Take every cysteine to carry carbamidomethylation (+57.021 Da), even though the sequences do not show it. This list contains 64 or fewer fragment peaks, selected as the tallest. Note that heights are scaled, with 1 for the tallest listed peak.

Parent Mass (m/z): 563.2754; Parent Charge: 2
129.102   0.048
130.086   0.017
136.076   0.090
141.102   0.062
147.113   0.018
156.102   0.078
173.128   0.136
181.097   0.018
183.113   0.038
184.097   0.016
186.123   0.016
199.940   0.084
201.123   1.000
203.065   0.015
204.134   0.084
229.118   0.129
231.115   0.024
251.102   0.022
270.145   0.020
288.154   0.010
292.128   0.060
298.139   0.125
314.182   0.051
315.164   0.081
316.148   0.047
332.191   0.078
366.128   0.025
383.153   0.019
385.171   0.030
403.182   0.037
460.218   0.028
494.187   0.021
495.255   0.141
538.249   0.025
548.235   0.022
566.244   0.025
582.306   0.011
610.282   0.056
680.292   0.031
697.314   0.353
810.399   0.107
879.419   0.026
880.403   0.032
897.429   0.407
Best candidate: DISLSDYQGK (prob. 0.99)
Elemental formula: C48H76N12O19
Theoretical neutral mass: 1124.5350 Da
Share of listed intensity explained: 82%
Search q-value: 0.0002
From protein: thioredoxin-dependent peroxiredoxin (LOC409954, A0A7M7G8Z8)
Position in protein: 24-33
Explained peaks: 201.123 a2, 897.429 y8, 697.314 y6, 495.255 y4, 229.118 b2, 298.139 b3-H2O, 810.399 y7, 136.076 Imm-Y, 204.134 y2, 315.164 y3-NH3, 332.191 y3, 292.128 internal-YQ, 610.282 y5, 314.182 y3-H2O, 129.102 y1-H2O, 316.148 b3, 403.182 internal-SLSD, 880.403 y8-NH3, 680.292 y6-NH3, 879.419 y8-H2O, 366.128 internal-SDY, 494.187 internal-SDYQ, 147.113 y1, 130.086 y1-NH3, 186.123 y2-H2O, 203.065 internal-SD, 288.154 a3

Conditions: Material from Apis mellifera was analysed. The proteins were cleaved with trypsin. The mass spectrometer used for acquisition was Q Exactive.